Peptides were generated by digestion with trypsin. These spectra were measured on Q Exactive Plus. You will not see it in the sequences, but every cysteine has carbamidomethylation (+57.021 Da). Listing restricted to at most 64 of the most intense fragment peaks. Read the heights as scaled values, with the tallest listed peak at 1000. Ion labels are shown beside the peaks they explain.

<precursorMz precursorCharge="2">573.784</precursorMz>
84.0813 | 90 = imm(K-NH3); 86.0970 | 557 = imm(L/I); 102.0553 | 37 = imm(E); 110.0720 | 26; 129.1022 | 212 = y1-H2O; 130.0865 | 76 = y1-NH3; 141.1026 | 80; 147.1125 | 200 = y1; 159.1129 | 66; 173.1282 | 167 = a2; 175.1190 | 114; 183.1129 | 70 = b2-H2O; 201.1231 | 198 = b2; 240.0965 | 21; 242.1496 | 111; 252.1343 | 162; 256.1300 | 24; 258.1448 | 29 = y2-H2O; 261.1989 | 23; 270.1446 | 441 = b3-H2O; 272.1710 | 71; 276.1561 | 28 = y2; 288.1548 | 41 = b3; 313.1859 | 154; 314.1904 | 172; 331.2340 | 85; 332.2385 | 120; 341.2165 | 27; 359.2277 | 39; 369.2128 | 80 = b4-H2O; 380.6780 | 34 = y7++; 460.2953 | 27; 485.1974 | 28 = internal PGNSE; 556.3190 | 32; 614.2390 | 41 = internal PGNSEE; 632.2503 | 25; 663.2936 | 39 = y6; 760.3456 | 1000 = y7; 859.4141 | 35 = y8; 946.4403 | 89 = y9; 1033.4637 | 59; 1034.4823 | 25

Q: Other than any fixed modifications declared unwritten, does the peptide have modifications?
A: No modifications to list.

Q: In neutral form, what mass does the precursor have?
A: 1145.553 Da, where the mass equals 2 times (m/z − 1.00728).

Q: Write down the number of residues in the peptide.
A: Its length is 11 residues.

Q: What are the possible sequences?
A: ISSVPGNSEEK, probability 99%

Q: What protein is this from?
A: G protein-activated inward rectifier potassium channel 1 (Kcnj3, P63250), residues 440 to 450.

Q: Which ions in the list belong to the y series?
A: y1, y2, y6, y7, y8 and y9.

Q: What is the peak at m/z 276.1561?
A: The peak at m/z 276.1561 is the ion y2, which here means the last 2 residues (EK), charge 1+.